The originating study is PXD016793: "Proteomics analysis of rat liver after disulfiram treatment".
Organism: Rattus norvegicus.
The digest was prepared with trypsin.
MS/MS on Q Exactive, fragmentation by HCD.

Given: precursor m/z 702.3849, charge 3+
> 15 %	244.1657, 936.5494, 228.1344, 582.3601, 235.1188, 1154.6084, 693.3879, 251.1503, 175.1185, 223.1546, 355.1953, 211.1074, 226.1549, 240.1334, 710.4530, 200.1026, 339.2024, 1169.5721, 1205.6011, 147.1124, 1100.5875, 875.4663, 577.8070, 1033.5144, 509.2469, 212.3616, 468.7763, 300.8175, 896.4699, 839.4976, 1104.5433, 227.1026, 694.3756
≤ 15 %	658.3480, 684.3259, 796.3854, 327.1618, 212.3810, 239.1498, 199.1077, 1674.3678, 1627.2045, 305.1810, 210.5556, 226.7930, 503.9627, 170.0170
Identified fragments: y1 = 147.1124, PE-CO internal = 199.1077, b2-NH3 = 211.1074, y2-H2O = 226.1549, PE internal = 227.1026, b2 = 228.1344, PH internal = 235.1188, y2 = 244.1657, b3-NH3 = 339.2024, y3-NH3 = 355.1953, y8 2+ = 468.7763, y5 = 582.3601, PEKPLQ internal = 693.3879, y6 = 710.4530, y7 = 839.4976, y15 2+ = 875.4663, y8 = 936.5494
First choice: VQKPHTDVTYPEKPLQPK (very likely, 90%)
Elemental formula: C96H153N25O28; Mass error: +0.6 ppm; Matched intensity: 54%; Backbone bonds with an ion: 8 of 17; Protein match: NADH:ubiquinone oxidoreductase subunit V3 (Ndufv3, G3V644); Residues: 201-218; Protein's organism: Rattus norvegicus; Order not fixed by the main ion series: V1-Q2, P4-Y10, P14-Q16